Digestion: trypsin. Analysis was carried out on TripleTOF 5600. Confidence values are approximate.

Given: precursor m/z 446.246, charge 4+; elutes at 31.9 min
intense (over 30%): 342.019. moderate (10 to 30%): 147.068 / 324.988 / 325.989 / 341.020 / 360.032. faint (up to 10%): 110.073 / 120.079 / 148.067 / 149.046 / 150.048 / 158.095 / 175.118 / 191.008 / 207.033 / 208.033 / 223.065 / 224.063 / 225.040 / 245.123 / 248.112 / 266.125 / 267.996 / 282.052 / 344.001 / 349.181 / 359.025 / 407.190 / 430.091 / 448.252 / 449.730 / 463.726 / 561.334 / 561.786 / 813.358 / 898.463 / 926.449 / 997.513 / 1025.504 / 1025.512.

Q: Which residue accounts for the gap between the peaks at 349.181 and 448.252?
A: Spacing 99.071 -> valine (V), residue mass 99.068.

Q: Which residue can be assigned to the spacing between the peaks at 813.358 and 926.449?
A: Here the gap is 113.091, a match for leucine or isoleucine (L/I) with its residue mass of 113.084.

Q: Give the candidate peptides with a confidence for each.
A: AGHFDREIVPVLVSSR
ID confidence: 99%

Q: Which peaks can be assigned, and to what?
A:
110.07 → immonium H
120.08 → immonium F
158.10 → y1-NH3
175.12 → y1
245.12 → y2-NH3
248.11 → b3-H2O
266.13 → b3
349.18 → y3
407.19 → b7²⁺
448.25 → y4
463.73 → b8²⁺
561.33 → y5
561.79 → b10²⁺
813.36 → b7
926.45 → b8
997.51 → a9
1025.51 → b9

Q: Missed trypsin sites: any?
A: 1 found, after R6.

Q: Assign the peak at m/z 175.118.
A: The peak at m/z 175.118 belongs to y1, i.e. the last residue (R), charge 1+.